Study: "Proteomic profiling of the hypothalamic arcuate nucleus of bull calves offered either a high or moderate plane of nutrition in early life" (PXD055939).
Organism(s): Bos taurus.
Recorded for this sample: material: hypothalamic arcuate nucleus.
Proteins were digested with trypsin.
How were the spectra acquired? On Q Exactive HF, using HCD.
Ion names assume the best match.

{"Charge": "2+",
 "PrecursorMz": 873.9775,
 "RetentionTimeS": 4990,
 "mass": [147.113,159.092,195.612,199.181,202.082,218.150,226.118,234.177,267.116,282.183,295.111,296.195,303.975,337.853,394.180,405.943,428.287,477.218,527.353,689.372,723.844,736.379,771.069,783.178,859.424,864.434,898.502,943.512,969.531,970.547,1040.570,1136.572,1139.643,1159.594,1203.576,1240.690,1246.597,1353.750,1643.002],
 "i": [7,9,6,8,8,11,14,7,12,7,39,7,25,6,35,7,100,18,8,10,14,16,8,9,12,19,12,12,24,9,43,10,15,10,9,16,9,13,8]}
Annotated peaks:
- y(1), 147.113
- y(2), 218.150
- a(2), 267.116
- internal PLA, 282.183
- b(2), 295.111
- b(3), 394.180
- y(4), 428.287
- y(5), 527.353
- b(6)-H2O, 689.372
- y(8), 898.502
- y(9), 969.531
- y(10), 1040.570
- y(11), 1139.643
- b(11)-NH3, 1203.576
- y(12), 1240.690
Peptide candidates: {"MYVLTVAAENQVPLAK": "near certain, 99%"}
Elemental formula: C79H131N19O23S; Error: +1.1 ppm; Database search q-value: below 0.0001; Protein's organism: Bos taurus